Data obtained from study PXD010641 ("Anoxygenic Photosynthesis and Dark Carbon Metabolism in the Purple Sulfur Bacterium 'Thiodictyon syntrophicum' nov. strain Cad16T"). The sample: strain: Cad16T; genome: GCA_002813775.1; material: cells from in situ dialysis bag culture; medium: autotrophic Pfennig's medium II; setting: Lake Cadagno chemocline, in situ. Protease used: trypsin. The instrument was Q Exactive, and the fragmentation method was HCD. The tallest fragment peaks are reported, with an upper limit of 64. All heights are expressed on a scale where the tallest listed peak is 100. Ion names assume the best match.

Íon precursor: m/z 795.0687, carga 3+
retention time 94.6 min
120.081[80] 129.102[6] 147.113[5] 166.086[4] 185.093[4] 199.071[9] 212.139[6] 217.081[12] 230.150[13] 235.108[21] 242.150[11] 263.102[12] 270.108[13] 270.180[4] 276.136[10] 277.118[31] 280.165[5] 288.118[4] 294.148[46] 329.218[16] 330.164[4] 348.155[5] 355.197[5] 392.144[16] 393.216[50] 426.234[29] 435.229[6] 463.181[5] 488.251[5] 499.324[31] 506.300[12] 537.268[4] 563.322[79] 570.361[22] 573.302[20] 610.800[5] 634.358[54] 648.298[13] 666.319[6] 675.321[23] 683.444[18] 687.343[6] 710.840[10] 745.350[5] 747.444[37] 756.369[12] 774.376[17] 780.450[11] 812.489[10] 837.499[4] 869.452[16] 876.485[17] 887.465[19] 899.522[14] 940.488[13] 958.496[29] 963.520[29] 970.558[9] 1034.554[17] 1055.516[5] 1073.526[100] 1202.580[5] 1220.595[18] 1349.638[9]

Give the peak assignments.
120.081 (imm(F)), 129.102 (y1-H2O), 147.113 (y1), 185.093 (b2), 199.071 (int. SE-H2O), 217.081 (int. SE), 230.150 (y2-CH4SO), 235.108 (int. DF-CO), 242.150 (int. IGA), 263.102 (int. DF), 270.108 (int. EAS-H2O), 270.180 (a3), 276.136 (y2-H2O), 277.118 (int. FE), 280.165 (b3-H2O), 288.118 (int. EAS), 294.148 (y2), 329.218 (y3-CH4SO), 330.164 (int. SEL), 348.155 (int. FEA), 355.197 (b4), 392.144 (int. DFE), 393.216 (y3), 426.234 (b5), 463.181 (int. ADFE), 499.324 (y5-CH4SO), 506.300 (y4), 563.322 (y5), 570.361 (y6-CH4SO), 573.302 (b6), 634.358 (y6), 683.444 (y7-CH4SO), 687.343 (b8), 747.444 (y7), 756.369 (b9-H2O), 774.376 (b9), 812.489 (y8-CH4SO), 869.452 (b10-H2O), 876.485 (y8), 887.465 (b10), 899.522 (y9-CH4SO), 940.488 (b11-H2O), 958.496 (b11), 963.520 (y9), 970.558 (y10-CH4SO), 1034.554 (y10), 1055.516 (b12-H2O), 1073.526 (b12), 1202.580 (b13-H2O), 1220.595 (b13), 1349.638 (b14)

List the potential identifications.
SPIGAFGGSLADFEASELAGIVM[+15.9949]K
Estimated confidence: fairly confident, 95%
Could also be: none

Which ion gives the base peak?
The peak at m/z 1073.526 comes from b12, that is, the first 12 residues (SPIGAFGGSLAD), charge 1+.

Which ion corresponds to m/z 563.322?
Assignment for m/z 563.322: y5, i.e. the last 5 residues (GIVMK), charge 1+.

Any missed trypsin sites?
No missed sites.